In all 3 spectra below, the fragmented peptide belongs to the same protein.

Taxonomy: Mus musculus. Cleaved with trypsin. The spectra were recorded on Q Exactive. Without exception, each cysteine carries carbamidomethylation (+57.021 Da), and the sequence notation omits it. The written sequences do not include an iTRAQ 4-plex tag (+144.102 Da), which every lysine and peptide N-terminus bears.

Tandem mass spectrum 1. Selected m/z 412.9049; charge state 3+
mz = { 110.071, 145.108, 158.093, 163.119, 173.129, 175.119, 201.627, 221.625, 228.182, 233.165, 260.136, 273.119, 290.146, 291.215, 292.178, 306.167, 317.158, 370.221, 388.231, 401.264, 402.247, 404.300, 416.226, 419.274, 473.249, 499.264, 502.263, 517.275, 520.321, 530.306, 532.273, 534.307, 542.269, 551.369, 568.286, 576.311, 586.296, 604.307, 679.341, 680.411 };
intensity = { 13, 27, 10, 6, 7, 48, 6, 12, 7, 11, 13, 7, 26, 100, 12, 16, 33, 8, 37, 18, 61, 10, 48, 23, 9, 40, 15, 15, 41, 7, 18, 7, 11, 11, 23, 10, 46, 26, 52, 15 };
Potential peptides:
1. SSGLDITQK, 0.98
Marked peaks:
291.215 → y1
419.274 → y2
520.321 → y3
604.307 → b5
401.264 → y2-H2O
402.247 → y2-NH3
201.627 → y2-NH3++
586.296 → b5-H2O
576.311 → a5
145.108 → whole tag

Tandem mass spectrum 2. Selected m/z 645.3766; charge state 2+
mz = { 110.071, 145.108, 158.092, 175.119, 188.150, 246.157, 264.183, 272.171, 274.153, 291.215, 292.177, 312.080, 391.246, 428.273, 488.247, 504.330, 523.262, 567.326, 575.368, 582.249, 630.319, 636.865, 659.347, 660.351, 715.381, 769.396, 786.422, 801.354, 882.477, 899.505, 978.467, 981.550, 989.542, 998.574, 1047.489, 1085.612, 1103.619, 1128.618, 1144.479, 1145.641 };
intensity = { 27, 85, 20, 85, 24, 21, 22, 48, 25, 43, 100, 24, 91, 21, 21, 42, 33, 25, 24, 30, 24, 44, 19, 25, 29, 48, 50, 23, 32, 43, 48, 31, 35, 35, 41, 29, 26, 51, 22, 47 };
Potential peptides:
1. FVIATGERPR, 0.99
Marked peaks:
175.119 → y1
272.171 → y2
428.273 → y3
715.381 → y6
786.422 → y7
899.505 → y8
998.574 → y9
292.177 → b1
391.246 → b2
504.330 → b3
575.368 → b4
158.092 → y1-NH3
769.396 → y7-NH3
882.477 → y8-NH3
981.550 → y9-NH3
264.183 → a1
636.865 → p-NH3++
145.108 → whole tag

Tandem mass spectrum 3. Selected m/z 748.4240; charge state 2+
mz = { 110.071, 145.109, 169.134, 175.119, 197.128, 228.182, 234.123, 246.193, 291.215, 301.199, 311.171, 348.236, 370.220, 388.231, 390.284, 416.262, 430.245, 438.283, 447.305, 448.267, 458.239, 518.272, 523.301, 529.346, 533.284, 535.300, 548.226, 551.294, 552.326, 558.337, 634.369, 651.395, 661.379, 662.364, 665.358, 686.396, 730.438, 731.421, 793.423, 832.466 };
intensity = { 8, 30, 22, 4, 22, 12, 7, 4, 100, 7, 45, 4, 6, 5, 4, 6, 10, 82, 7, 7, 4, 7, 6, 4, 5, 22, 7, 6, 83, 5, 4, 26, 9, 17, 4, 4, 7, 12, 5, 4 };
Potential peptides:
1. VGSYLEQQGVK, 0.99
Marked peaks:
291.215 → y1
390.284 → y2
447.305 → y3
832.466 → y6
301.199 → b2
388.231 → b3
551.294 → b4
793.423 → b6
558.337 → y4-NH3
686.396 → y5-NH3
370.220 → b3-H2O
533.284 → b4-H2O
523.301 → a4
145.109 → whole tag

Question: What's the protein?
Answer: Thioredoxin reductase 3 (Txnrd3, Q99MD6).

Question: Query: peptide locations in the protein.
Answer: FVIATGERPR (310-319), VGSYLEQQGVK (389-399), SSGLDITQK (640-648).

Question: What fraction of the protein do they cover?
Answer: 5% of the sequence (30 out of 652 residues).